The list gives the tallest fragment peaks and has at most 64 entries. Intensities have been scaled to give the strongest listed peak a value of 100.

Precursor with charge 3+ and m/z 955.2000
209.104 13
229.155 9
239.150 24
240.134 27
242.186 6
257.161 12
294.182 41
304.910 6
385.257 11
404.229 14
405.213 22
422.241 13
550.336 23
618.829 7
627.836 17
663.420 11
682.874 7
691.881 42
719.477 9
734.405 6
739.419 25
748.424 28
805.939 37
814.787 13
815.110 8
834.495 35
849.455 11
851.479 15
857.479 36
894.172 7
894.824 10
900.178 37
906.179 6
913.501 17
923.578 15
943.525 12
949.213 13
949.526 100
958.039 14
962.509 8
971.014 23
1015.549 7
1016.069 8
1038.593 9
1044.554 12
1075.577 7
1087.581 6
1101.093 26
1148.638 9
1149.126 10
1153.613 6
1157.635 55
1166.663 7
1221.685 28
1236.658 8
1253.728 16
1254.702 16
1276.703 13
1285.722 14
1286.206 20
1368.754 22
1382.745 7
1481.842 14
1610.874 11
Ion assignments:
| m/z | ion |
|---|---|
| 209.104 | b2 |
| 242.186 | internal LK |
| 257.161 | internal KQ |
| 294.182 | y2 |
| 385.257 | internal KQK |
| 404.229 | y3-H2O |
| 405.213 | y3-NH3 |
| 422.241 | y3 |
| 550.336 | y4 |
| 618.829 | b11-H2O 2+ |
| 627.836 | b11 2+ |
| 663.420 | y5 |
| 682.874 | b12-H2O 2+ |
| 691.881 | b12 2+ |
| 739.419 | b13-H2O 2+ |
| 748.424 | b13 2+ |
| 805.939 | b14 2+ |
| 834.495 | b7 |
| 849.455 | b15 2+ |
| 913.501 | b16 2+ |
| 923.578 | y7 |
| 949.526 | b8 |
| 958.039 | y16 2+ |
| 962.509 | b17-NH3 2+ |
| 971.014 | b17 2+ |
| 1015.549 | y17 2+ |
| 1038.593 | y8 |
| 1044.554 | b18 2+ |
| 1101.093 | b19 2+ |
| 1148.638 | b20-H2O 2+ |
| 1149.126 | b20-NH3 2+ |
| 1153.613 | b10 |
| 1157.635 | b20 2+ |
| 1221.685 | b21 2+ |
| 1236.658 | b11-H2O |
| 1253.728 | y10 |
| 1276.703 | b22-H2O 2+ |
| 1285.722 | b22 2+ |
| 1368.754 | y11 |
| 1382.745 | b12 |
| 1481.842 | y12 |
| 1610.874 | b14 |
Putative peptide: HAIRLKDDFGTKIDSKDFLLKQKF (very high)
Modified residues: none
Explained intensity: 73%
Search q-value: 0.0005
Measured neutral mass: 2862.578 Da

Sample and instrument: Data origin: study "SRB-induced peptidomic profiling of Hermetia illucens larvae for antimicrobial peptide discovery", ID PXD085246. Species: Hermetia illucens. Sample details: material: whole larvae; time: fifth-instar larvae, 24 h after challenge; treatment: untreated control; extract: 8 M urea lysate, ultrafiltration filtrate (peptides). Which protease was used? None; the peptides were measured undigested. Fragmentation was carried out by HCD, with Q Exactive HF-X as the instrument.